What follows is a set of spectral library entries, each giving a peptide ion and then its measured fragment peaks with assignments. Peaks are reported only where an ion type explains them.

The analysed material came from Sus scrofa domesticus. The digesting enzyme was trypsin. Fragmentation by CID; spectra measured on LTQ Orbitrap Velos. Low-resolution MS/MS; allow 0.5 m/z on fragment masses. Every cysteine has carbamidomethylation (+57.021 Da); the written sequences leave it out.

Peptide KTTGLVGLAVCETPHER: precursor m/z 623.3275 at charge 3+
269.9	15	y4 2+
371.3	12	b4-NH3
421.3	14	b9 2+
441.3	25	y3
538.3	100	y4
539.2	41	y4 13C
550.0	29	y9 2+
639.3	72	y5
640.4	25	y5 13C
768.4	77	y6
770.6	22	b8
820.1	20	y15 2+
823.6	15	b9-H2O
841.6	73	b9
842.4	21	b9 13C
847.5	13	b16 2+
870.6	31	y16 2+
911.5	15	y7-NH3
928.4	94	y7
929.5	32	y7 13C
940.7	40	b10
1027.6	24	y8
1098.6	19	y9
1268.6	18	y11
Confidence in the match: near certain

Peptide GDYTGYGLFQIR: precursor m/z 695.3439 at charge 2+
288.3	15	y2
318.3	4	b3-H2O
336.2	4	b3
399.3	2	y3-NH3
416.4	31	y3
419.2	5	b4-H2O
437.3	10	b4
438.3	2	b4 13C
466.3	3	a5
476.2	17	b5-H2O
477.2	3	b5-H2O 13C
494.3	5	b5
528.0	2	y9 2+
563.4	72	y4
564.3	14	y4 13C
600.5	8	y10-H2O 2+
609.5	6	y10 2+
639.3	22	b6-H2O
640.3	3	b6-H2O 13C
657.3	28	b6
658.3	5	b6 13C
714.3	4	b7
716.5	2	y6-NH3
733.5	100	y6
734.5	24	y6 13C
799.5	4	a8
809.4	13	b8-H2O
810.4	3	b8-H2O 13C
827.5	13	b8
896.6	39	y7
897.7	8	y7 13C
953.6	53	y8
954.7	15	y8 13C
974.4	10	b9
975.4	5	b9 13C
1054.6	18	y9
1055.8	3	y9 13C
1084.5	5	b10-H2O
1102.7	4	b10
1197.7	3	b11-H2O
1215.8	11	b11
1216.6	4	b11 13C
Confidence in the match: near certain

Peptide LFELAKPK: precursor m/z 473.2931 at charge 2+
147.1	6	y1
226.3	9	y2-H2O
233.2	82	a2
244.3	15	y2
261.3	33	b2
355.4	6	y3-NH3
362.4	6	a3
372.4	13	y3
390.3	34	b3
417.0	38	y7 2+
443.5	53	y4
444.4	8	y4 13C
503.3	9	b4
556.4	56	y5
557.5	8	y5 13C
685.5	100	y6
686.5	32	y6 13C
832.6	10	y7
Confidence in the match: near certain

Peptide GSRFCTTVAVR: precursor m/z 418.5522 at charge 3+
173.2	7	y3 2+
175.2	10	y1
304.7	6	b5 2+
345.3	100	y3
355.3	22	b6 2+
444.4	90	y4
455.5	73	b8 2+
481.8	9	b9-H2O 2+
490.7	13	b9 2+
545.4	25	y5
546.3	7	y5 13C
608.4	18	b5
646.5	10	y6
Confidence in the match: near certain

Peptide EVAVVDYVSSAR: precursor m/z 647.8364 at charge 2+
282.2	18	b3-H2O
381.3	5	b4-H2O
420.3	30	y4
498.3	5	b5
501.4	6	y5-H2O
519.3	5	y5
613.4	12	b6
682.5	25	y6
797.6	64	y7
798.6	19	y7 13C
875.6	5	b8
896.5	100	y8
897.5	39	y8 13C
944.5	8	b9-H2O
1066.7	5	y10
Confidence in the match: near certain

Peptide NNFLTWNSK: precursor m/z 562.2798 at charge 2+
212.1	20	b2-NH3
229.1	45	b2
234.2	9	y2
348.3	19	y3 or a3
358.3	4	b3-H2O
359.2	20	b3-NH3
360.3	6	b3-NH3 13C
376.2	66	b3
377.2	8	b3 13C
472.3	15	b4-NH3
489.2	16	b4
490.2	6	b4 13C
534.3	36	y4
535.3	13	y4 13C
590.4	6	b5
617.3	5	y5-H2O
635.4	89	y5
636.3	28	y5 13C
730.5	6	y6-H2O
748.5	100	y6
749.4	34	y6 13C
890.5	4	b7
895.5	47	y7
896.6	22	y7 13C
1009.6	4	y8
Confidence in the match: near certain